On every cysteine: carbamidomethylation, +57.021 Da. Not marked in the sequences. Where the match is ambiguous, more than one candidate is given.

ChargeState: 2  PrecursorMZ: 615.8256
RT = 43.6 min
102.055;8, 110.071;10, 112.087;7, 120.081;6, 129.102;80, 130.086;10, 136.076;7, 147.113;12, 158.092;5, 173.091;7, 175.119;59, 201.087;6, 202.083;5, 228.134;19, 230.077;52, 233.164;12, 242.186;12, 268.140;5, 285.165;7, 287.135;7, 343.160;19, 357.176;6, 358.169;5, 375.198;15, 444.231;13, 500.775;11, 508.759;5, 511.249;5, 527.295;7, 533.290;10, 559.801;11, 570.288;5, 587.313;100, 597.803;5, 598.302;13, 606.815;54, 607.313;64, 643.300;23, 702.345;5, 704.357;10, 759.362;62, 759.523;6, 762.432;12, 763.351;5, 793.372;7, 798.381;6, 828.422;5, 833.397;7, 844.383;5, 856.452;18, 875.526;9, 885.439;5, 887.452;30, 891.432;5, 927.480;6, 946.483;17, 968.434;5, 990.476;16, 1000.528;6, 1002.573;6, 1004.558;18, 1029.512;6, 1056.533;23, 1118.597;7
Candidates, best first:
1. QRLELSEAER - 0.99
Molecular formula: C50H87N17O19
Bonds covered: 6 of 9
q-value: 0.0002
From protein: Nucleotidyltransferase (RL2183, Q1MH91)
Taxon: Rhizobium johnstonii
Neutral mass: 1229.637 Da
Order not shown by the fragments: Q1-R2, L5-E7
Marked peaks: 102.06 is immonium E, 112.09 is immonium R-NH3, 158.09 is y1-NH3, 175.12 is y1, 268.14 is b2-NH3, 285.17 is b2, 287.14 is y2-NH3, 358.17 is y3-NH3, 375.20 is y3, 527.30 is b4, 606.82 is prec-H2O^2+, 607.31 is prec-NH3^2+, 704.36 is y6, 833.40 is y7, 856.45 is b7, 927.48 is b8, 946.48 is y8, 1056.53 is b9
Probably co-isolated: INELTKGESLK (2+, m/z 616.35): 147.11 is y1, 228.13 is b2, 357.18 is b3, 533.29 is y5, 762.43 is y7, 1004.56 is y9, 1118.60 is y10

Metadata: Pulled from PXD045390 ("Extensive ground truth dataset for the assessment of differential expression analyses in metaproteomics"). Proteins were proteolysed with trypsin. For these measurements the instrument was Orbitrap Exploris 480 and fragmentation was done by HCD.